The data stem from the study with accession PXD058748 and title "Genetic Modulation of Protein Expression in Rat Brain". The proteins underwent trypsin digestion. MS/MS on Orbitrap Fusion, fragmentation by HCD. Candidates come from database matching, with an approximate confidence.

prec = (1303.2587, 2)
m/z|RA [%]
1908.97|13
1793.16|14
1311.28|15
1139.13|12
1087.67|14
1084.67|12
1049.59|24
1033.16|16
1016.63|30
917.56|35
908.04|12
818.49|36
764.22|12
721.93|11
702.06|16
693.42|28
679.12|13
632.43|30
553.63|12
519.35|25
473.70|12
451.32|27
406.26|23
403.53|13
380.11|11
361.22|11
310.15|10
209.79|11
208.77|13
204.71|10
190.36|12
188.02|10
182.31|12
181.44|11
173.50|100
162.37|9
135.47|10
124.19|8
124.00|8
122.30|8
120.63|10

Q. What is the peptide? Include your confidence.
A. [+304.2071]-TLLGEVVALGEAVNELNQK[+304.2071] [0.99]

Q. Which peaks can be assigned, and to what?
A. y1 (451.32), y3 (693.42), y6 (1049.59), b1 (406.26), b2 (519.35), b3 (632.43), b5 (818.49), b6 (917.56), b7 (1016.63), b8 (1087.67)

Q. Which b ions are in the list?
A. b1, b2, b3, b5, b6, b7 and b8.

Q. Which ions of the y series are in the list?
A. y1, y3 and y6.

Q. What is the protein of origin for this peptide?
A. Spectrin repeat containing nuclear envelope protein 1 (Syne1, A0ABK0LEP2), residues 4706 to 4724; the same sequence is also encoded elsewhere (other genes: 1).